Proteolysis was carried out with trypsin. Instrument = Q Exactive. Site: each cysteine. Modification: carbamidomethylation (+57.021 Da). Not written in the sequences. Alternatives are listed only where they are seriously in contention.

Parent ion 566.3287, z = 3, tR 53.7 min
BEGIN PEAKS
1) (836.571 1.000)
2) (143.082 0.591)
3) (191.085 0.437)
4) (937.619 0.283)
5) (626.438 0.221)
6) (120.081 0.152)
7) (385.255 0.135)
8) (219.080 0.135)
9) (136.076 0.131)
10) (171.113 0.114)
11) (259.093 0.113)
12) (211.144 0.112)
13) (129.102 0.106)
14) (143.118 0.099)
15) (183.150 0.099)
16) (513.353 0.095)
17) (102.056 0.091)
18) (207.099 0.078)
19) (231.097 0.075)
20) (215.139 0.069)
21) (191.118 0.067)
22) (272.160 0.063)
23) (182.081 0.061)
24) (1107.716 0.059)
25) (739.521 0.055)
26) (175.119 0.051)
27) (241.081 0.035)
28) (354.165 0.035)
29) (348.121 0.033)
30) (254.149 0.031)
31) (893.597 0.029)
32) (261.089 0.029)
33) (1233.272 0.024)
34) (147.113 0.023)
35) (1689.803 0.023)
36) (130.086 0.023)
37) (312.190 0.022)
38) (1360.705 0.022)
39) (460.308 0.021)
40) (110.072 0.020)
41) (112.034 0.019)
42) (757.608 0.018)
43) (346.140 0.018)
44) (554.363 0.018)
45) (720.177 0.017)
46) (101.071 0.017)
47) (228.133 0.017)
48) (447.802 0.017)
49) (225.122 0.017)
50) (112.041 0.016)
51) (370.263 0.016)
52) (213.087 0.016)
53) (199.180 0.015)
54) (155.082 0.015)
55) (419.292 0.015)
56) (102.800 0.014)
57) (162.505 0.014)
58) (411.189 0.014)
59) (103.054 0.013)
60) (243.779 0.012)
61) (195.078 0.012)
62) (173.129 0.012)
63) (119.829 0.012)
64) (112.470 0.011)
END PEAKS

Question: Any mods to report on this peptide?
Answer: Modifications to report: none.

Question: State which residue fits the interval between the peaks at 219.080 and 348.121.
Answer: Gap 129.041: glutamate (E), residue mass 129.043.

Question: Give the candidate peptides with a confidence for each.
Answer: SMEELGITPIIKPIR
Estimated probability: 0.99

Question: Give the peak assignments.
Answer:
mz,ion
175.119,y1 +R
385.255,y3 +PI
513.353,y4 +K
626.438,y5 +I
739.521,y6 +I
370.263,y6++
836.571,y7 +P
937.619,y8 +T
1107.716,y10 +GI
554.363,y10++
219.080,b2 +SM
348.121,b3 +E
460.308,y8-H2O++
191.085,a2
143.118,int LG-CO
171.113,int LG
183.150,int PI-CO
211.144,int PI
215.139,int IT
231.097,int EE-CO
241.081,int EE-H2O
254.149,int GIT-H2O
259.093,int EE
261.089,int ME
272.160,int GIT
312.190,int ITP
102.056,imm. E

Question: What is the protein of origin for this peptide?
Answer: Peptidase T (pepT, S5ZNZ6, Treponema pedis), residues 343 to 357.